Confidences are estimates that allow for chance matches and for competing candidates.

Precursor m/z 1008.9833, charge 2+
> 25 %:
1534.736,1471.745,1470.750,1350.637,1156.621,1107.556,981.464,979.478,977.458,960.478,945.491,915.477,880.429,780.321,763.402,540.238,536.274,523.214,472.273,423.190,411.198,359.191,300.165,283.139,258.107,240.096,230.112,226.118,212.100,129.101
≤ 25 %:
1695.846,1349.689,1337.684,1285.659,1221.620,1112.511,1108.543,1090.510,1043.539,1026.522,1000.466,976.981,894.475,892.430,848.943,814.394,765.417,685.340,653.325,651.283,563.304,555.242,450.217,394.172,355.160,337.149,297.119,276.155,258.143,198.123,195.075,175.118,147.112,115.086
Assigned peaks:
y1	147.112
y2	276.155
y3	423.190
y4	536.274
y6	763.402
y8	979.478
y13	1534.736
y15 2+	880.429
b2	258.107
b3	355.160
b5	540.238
y1-H2O	129.101
y2-H2O	258.143
y3-CH4SO	359.191
y4-CH4SO	472.273
y8-CH4SO	915.477
y9-CH4SO	1043.539
y9-NH3	1090.510
y10-CH4SO	1156.621
y11-CH4SO	1285.659
y15-CH4SO	1695.846
b2-H2O	240.096
b3-H2O	337.149
b5-NH3	523.214
b7-NH3	780.321
a2	230.112
p-CH4SO 2+	976.981
p-NH3 2+	1000.466
internal PQG	283.139
internal PQGQ	411.198
internal PQGQEI	653.325
Best match: QEPQGQEIQSENLIM(ox)EK (high, 99%)
Chemical formula: C83H137N23O33S
Calculated mass: 2015.9470 Da
Explained intensity: 54%
Bonds covered: 10 of 16
Precursor neutral mass: 2015.952 Da

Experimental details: Protease used: trypsin. The instrument was Orbitrap Fusion Lumos, and the fragmentation method was HCD.